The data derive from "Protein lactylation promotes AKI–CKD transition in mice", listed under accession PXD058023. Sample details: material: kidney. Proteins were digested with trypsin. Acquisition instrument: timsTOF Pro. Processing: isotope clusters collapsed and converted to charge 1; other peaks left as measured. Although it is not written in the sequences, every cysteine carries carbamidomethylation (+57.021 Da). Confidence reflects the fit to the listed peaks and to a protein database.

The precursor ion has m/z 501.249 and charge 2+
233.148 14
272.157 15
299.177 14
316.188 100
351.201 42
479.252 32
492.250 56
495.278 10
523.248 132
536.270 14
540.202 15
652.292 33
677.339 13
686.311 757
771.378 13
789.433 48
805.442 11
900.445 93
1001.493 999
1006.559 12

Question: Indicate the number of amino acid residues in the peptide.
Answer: 8 residues.

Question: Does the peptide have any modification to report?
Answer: Yes. Modification(s): hydroxyisobutyrylation on K2.

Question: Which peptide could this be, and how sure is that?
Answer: TK[hydroxyisobutyryl]YGDFGK
Estimated confidence: strong
Alternatives: -

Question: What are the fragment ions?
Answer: 316.188 is b2 | 351.201 is y3 | 479.252 is b3 | 492.250 is prec-18^2 | 523.248 is y5 | 536.270 is b4 | 686.311 is y6 | 900.445 is y7 | 1001.493 is prec

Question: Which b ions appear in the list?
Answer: b2, b3 and b4.

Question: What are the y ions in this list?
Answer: y3, y5, y6 and y7.